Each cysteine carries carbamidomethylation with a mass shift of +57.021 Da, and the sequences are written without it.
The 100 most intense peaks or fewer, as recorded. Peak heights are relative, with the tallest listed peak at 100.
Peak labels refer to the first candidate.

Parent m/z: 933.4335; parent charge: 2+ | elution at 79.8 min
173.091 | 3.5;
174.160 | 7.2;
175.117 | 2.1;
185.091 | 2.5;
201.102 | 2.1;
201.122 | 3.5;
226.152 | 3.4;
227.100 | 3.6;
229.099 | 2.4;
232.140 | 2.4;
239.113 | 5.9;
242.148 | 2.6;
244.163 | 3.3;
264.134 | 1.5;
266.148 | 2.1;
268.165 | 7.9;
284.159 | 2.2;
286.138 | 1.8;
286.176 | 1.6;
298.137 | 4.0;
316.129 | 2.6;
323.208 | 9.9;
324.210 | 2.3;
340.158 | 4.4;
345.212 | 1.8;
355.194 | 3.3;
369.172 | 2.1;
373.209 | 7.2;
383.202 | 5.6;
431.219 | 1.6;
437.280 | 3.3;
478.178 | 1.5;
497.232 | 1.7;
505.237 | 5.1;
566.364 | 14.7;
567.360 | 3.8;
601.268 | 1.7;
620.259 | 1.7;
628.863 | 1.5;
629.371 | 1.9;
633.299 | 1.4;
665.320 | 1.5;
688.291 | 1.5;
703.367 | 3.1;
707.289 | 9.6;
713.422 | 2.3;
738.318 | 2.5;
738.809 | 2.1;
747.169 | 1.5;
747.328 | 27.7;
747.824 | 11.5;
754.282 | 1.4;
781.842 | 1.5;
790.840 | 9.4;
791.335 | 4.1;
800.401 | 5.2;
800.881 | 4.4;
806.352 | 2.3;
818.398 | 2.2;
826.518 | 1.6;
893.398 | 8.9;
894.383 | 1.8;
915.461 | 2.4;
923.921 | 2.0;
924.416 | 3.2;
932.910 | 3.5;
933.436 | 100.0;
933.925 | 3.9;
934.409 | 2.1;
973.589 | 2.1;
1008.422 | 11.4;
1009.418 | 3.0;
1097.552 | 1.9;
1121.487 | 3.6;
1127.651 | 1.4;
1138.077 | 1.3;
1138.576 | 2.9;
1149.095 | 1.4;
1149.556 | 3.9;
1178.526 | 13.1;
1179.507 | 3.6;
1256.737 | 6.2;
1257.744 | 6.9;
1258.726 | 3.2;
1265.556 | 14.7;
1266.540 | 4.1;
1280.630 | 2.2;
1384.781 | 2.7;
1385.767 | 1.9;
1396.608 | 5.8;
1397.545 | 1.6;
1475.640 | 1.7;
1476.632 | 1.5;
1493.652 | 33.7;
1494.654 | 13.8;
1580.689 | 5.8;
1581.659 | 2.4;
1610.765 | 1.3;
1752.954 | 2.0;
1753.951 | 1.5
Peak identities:
y1 +R	175.12
y2 +G	232.14
y5 +SGE	505.24
y6 +D	620.26
y7 +S	707.29
y8 +V	806.35
y9 +S	893.40
y10 +D	1008.42
y11 +L	1121.49
y12 +G	1178.53
y13 +S	1265.56
y14 +M	1396.61
y15 +P	1493.65
y15++	747.33
y16 +S	1580.69
y16++	790.84
b2 +AT	173.09
b3 +L	286.18
b4 +S	373.21
y15-H2O	1475.64
y15-H2O++	738.32
y15-NH3++	738.81
y16-H2O++	781.84
b3-H2O	268.17
b4-H2O	355.19
a4	345.21
precursor-H2O++	924.42
int(SP)	185.09
int(LS)	201.12
int(PM)	229.10
int(GLD)	286.14
int(SPM)	316.13
int(PMSGLD)	601.27
y15++ isotope	747.82
y10 isotope	1009.42
y15-H2O isotope	1476.63
y15 isotope	1494.65
Possible peptides:
* ATLSPMSGLDSVSDSGEGR (0.90)
Elemental formula: C74H124N22O32S; Backbone bonds with an ion: 15 of 18; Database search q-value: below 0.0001; Measured neutral mass: 1864.852 Da; Stretches of unproven order: A1-T2, S15-E17

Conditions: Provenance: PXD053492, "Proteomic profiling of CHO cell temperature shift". The sample is from Cricetulus griseus. Digestion protease: trypsin. These are HCD spectra acquired on Orbitrap Eclipse.